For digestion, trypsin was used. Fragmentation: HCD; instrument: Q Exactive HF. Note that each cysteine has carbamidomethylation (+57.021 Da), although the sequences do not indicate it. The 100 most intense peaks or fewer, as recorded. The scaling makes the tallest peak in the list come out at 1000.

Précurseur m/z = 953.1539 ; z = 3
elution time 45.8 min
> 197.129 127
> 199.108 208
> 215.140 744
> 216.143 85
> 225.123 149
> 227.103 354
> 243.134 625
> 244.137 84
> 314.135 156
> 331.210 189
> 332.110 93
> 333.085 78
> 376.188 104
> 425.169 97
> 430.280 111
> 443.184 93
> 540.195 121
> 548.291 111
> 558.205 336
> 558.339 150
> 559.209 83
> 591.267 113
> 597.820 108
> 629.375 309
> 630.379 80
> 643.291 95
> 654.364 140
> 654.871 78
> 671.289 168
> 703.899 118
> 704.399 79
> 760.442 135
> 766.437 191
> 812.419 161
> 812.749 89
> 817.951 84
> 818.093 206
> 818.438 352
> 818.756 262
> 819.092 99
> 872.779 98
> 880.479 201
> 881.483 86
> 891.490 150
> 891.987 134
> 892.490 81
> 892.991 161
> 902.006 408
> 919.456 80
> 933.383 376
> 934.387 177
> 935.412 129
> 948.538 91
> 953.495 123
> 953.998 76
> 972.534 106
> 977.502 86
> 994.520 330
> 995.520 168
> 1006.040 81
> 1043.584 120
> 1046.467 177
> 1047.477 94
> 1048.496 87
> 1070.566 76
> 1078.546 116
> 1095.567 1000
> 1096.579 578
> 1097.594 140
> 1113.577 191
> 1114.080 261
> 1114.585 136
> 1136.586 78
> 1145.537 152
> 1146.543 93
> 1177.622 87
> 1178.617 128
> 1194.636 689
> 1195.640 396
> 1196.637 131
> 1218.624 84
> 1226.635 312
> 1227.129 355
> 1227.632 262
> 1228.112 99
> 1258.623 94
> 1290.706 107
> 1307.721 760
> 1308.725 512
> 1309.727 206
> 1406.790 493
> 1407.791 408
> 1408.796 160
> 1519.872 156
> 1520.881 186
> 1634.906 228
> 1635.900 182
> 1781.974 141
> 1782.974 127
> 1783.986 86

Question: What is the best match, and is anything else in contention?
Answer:
* ELYPESEDLFDIVLVTNNHAQVGVR	99%

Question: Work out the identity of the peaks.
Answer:
m/z 199.108: int. PE-CO
m/z 215.140: a_2
m/z 216.143: a_2 isotope
m/z 225.123: b_2-H2O
m/z 227.103: int. PE
m/z 243.134: b_2
m/z 244.137: b_2 isotope
m/z 314.135: int. PES
m/z 331.210: y_3
m/z 332.110: int. SED
m/z 376.188: int. DLF
m/z 430.280: y_4
m/z 548.291: y_10++
m/z 558.205: int. PESED
m/z 558.339: y_5
m/z 559.209: int. PESED isotope
m/z 597.820: y_11++
m/z 629.375: y_6
m/z 630.379: y_6 isotope
m/z 654.364: y_12++
m/z 654.871: y_12++ isotope
m/z 671.289: int. PESEDL
m/z 703.899: y_13++
m/z 704.399: y_13++ isotope
m/z 760.442: y_14++
m/z 766.437: y_7
m/z 817.951: y_15++
m/z 818.093: y_22+++
m/z 880.479: y_8
m/z 881.483: y_8 isotope
m/z 891.490: y_16++
m/z 891.987: y_16++ isotope
m/z 892.490: y_16++ 2nd isotope
m/z 892.991: y_16++ 3rd isotope
m/z 977.502: y_9-NH3
m/z 994.520: y_9
m/z 995.520: y_9 isotope
m/z 1078.546: y_10-NH3
m/z 1095.567: y_10
m/z 1096.579: y_10 isotope
m/z 1113.577: y_20++
m/z 1114.080: y_20++ isotope
m/z 1114.585: y_20++ 2nd isotope
m/z 1177.622: y_11-NH3
m/z 1194.636: y_11
m/z 1195.640: y_11 isotope
m/z 1196.637: y_11 2nd isotope
m/z 1226.635: y_22++
m/z 1227.129: y_22++ isotope
m/z 1227.632: y_22++ 2nd isotope
m/z 1290.706: y_12-NH3
m/z 1307.721: y_12
m/z 1308.725: y_12 isotope
m/z 1309.727: y_12 2nd isotope
m/z 1406.790: y_13
m/z 1407.791: y_13 isotope
m/z 1408.796: y_13 2nd isotope
m/z 1519.872: y_14
m/z 1520.881: y_14 isotope
m/z 1634.906: y_15
m/z 1635.900: y_15 isotope
m/z 1781.974: y_16
m/z 1782.974: y_16 isotope
m/z 1783.986: y_16 2nd isotope